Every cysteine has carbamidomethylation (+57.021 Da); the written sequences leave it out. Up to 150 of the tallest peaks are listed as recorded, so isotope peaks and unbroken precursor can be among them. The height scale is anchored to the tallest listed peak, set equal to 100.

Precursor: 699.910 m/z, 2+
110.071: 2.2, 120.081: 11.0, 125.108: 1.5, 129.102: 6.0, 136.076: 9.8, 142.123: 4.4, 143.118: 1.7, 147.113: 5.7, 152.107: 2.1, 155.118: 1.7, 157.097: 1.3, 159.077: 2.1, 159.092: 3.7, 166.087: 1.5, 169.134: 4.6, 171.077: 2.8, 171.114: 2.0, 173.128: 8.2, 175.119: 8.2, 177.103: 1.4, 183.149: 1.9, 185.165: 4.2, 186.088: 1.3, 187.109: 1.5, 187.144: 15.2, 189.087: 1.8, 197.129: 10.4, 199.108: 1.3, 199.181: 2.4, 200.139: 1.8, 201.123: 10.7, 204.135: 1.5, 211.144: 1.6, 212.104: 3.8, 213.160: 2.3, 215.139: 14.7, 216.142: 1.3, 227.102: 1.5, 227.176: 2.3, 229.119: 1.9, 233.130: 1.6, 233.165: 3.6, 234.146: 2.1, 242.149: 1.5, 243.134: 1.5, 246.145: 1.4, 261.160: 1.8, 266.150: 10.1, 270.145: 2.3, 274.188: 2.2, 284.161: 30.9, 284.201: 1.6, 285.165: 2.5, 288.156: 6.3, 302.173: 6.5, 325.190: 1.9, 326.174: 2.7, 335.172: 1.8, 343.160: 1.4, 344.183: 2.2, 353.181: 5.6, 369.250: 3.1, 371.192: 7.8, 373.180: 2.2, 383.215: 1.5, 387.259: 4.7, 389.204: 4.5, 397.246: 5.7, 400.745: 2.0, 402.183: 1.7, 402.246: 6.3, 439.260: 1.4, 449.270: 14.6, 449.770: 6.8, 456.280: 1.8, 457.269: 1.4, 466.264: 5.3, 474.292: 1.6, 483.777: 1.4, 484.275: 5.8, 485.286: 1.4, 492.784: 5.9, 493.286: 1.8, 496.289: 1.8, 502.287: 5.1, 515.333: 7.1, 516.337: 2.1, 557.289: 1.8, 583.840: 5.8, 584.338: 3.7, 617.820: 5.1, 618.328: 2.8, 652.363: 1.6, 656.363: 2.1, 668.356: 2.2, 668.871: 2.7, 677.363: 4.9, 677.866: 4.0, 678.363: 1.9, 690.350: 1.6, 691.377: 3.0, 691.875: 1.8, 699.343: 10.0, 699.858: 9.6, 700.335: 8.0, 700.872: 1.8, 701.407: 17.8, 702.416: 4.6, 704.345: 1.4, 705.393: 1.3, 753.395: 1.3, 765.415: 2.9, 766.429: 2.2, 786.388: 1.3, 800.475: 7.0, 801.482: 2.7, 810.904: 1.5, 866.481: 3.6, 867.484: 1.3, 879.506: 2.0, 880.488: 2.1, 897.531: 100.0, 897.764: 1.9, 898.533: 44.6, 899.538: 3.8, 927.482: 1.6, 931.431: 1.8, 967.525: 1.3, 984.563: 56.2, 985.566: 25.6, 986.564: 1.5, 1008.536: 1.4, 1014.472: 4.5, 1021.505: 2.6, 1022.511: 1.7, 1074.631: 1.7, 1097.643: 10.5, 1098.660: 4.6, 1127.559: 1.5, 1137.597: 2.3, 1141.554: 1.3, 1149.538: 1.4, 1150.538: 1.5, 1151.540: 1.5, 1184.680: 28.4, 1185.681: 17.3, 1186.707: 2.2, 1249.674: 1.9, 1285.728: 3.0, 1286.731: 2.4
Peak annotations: y1 +R 175.12, y2 +V 274.19, y3 +Q 402.25, y4 +L 515.33, y6 +VW 800.48, y6^2+ 400.75, y7 +P 897.53, y7^2+ 449.27, y8 +S 984.56, y8^2+ 492.78, y9 +L 1097.64, y10 +S 1184.68, y11 +T 1285.73, b2 +LT 215.14, b3 +S 302.17, b5 +LS 502.29, y8-18^2+ 483.78, y10-18^2+ 583.84, b2-18 197.13, b3-18 284.16, b4-18 397.25, b5-18 484.28, b8-18 866.48, a2 187.14, a5 474.29, int(TS-18) 171.08, int(SL-28) 173.13, int(TS) 189.09, int(SL) 201.12, int(LQ) 242.15, int(SLS-18) 270.15, int(SLS) 288.16, int(TSLS) 389.20, int(PVWL) 496.29, Imm-W 159.09, b2 13C 216.14, b3-18 13C 285.17, y7^2+ 13C 449.77, y8^2+ 13C 493.29, y4 13C 516.34, y10-18^2+ 13C 584.34, y6 13C 801.48, b8-18 13C 867.48, y7 13C 898.53, y7 13C2 899.54, y8 13C 985.57, y8 13C2 986.56, y10 13C 1185.68, y11 13C 1286.73
Hits:
1. LTSLSPVWLQVR	secure
Monoisotopic mass: 1397.8031 Da
Matched intensity: 63%
Backbone bonds with an ion: 10 of 11
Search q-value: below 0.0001
Measured neutral mass: 1397.805 Da

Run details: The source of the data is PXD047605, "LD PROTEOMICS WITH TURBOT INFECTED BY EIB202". Sample source (organism): Scophthalmus maximus. The sample: material: liver lipid droplets; time: 48 hours post-injection; treatment: PBS injection (control). Proteolysis: trypsin. Data were collected with HCD fragmentation on Q Exactive HF.